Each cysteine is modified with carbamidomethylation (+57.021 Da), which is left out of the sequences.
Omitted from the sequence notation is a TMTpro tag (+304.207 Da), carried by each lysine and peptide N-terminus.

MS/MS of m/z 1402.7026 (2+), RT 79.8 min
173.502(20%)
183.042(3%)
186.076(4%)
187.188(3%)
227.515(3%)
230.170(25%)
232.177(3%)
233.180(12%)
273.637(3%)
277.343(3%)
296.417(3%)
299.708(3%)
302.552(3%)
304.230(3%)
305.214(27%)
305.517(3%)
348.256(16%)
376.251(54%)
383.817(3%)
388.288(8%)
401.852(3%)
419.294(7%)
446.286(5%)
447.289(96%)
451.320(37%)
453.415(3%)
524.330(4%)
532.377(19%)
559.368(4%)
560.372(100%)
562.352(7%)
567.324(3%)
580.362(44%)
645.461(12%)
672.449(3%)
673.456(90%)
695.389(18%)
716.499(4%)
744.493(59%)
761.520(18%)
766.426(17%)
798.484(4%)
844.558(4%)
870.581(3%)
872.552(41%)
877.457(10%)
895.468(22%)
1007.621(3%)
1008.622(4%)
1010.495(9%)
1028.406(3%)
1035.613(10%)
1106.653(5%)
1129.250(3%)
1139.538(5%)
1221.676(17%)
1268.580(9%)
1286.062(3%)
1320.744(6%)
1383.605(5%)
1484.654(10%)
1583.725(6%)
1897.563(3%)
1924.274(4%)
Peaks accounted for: y(1)+ +K (451.320), y(2)+ +E (580.362), y(3)+ +D (695.389), y(4)+ +A (766.426), y(5)+ +E (895.468), y(6)+ +D (1010.495), y(7)+ +E (1139.538), y(8)+ +E (1268.580), y(9)+ +D (1383.605), y(10)+ +T (1484.654), y(11)+ +V (1583.725), b(1)+ +A (376.251), b(2)+ +A (447.289), b(3)+ +L (560.372), b(4)+ +L (673.456), b(5)+ +A (744.493), b(6)+ +Q (872.552), b(7)+ +Y (1035.613), b(8)+ +A (1106.653), b(9)+ +D (1221.676), b(10)+ +V (1320.744), y(2)-H2O+ (562.352), y(5)-H2O+ (877.457), a(1)+ (348.256), a(2)+ (419.294), a(3)+ (532.377), a(4)+ (645.461), a(5)+ (716.499), a(6)+ (844.558), a(7)+ (1007.621), cleaved tag (305.214)
Putative peptide: AALLAQYADVTDEEDEADEK, probability 99%
Formula: C108[13C]14H192N24[15N]4O46; Calculated monoisotopic mass: 2803.3897 Da; Error: +0.4 ppm; Cleavages seen: 19 of 19; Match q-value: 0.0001; Source protein: Coiled-coil domain-containing protein 43 (Ccdc43, Q5BK07); Organism: Rattus norvegicus; Measured neutral mass: 2803.391 Da

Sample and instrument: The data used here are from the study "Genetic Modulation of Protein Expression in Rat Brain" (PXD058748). Sample: Rattus norvegicus. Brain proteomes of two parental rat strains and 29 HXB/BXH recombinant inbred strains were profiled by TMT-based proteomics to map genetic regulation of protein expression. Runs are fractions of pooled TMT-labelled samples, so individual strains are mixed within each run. Conditions of this sample: material: whole brain. Digestion enzyme: trypsin. Which instrument and fragmentation? Orbitrap Fusion and HCD.